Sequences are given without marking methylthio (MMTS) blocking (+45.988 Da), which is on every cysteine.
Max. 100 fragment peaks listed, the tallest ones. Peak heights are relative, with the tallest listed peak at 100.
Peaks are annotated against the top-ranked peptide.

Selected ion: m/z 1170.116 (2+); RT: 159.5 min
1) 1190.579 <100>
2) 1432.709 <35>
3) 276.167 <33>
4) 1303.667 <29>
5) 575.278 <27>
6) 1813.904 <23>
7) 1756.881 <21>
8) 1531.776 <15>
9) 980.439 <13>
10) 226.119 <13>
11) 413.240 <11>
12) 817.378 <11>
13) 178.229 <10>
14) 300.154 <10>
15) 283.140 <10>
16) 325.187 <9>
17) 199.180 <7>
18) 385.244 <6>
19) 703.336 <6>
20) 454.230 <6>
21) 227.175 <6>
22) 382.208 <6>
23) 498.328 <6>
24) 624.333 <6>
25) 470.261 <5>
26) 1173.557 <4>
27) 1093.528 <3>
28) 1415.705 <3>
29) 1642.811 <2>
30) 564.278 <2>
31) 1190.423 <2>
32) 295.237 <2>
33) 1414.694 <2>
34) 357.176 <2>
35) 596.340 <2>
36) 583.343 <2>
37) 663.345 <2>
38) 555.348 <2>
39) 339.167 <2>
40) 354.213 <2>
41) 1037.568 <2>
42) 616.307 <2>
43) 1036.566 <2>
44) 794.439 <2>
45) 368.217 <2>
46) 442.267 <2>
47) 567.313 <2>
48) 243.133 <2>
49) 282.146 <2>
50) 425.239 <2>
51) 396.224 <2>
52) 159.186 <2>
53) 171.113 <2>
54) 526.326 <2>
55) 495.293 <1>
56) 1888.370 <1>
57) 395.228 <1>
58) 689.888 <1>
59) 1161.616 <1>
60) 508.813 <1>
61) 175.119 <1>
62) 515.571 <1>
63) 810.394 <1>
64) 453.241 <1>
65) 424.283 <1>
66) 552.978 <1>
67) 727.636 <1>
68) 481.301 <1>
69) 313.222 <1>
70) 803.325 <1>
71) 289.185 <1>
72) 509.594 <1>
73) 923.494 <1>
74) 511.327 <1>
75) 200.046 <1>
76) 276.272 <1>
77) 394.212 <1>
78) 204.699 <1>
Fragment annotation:
y1: 175.119
y2: 276.167
y5: 575.278
y6: 703.336
y7: 817.378
y8: 980.439
y9: 1093.528
y10: 1190.579
y11: 1303.667
y12: 1432.709
y13: 1531.776
y15: 1756.881
y16: 1813.904
b2: 227.175
b4: 413.240
b5: 526.326
b6: 583.343
b10: 1036.566
y10-NH3: 1173.557
y12-H2O: 1414.694
y14-NH3: 1642.811
b4-H2O: 395.228
a2: 199.180
a4: 385.244
a5: 498.328
a6: 555.348
GL internal: 171.113
PQ internal: 226.119
LE internal: 243.133
LEG-H2O internal: 282.146
GPQ internal: 283.140
LEG internal: 300.154
PQV internal: 325.187
QVE-H2O internal: 339.167
QVE internal: 357.176
GPQV internal: 382.208
LGPQ internal: 396.224
PQVE internal: 454.230
QVEL internal: 470.261
PQVEL internal: 567.313
PLYNQ internal: 616.307
b10 isotope: 1037.568
y12-H2O isotope: 1415.705
Shortlist:
1. ILEGLGPQVELPLYNQPSDTR, probability 99%
Modifications: none
Calculated mass: 2338.2169 Da
Intensity explained: 87%
Backbone bonds with an ion: 15 of 20
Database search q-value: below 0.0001
Source protein: Nuclear receptor corepressor 2 (Ncor2, Q9WU42)
Position in protein: 244-264
Protein's organism: Mus musculus
Neutral mass: 2338.217 Da

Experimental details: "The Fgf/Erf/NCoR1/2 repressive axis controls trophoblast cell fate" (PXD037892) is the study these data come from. The specimen is from Mus musculus. Sample conditions: strain: TSGFP trophoblast stem cell line; material: trophoblast stem cells; genotype: Tbl1x-3xFlag overexpression; treatment: PD0325901; dose: 3 µM; extract: anti-FLAG co-immunoprecipitation of nuclear extract, on-bead digest; method: Orbitrap Fusion Lumos. Cleavage enzyme: trypsin. Fragmentation: HCD.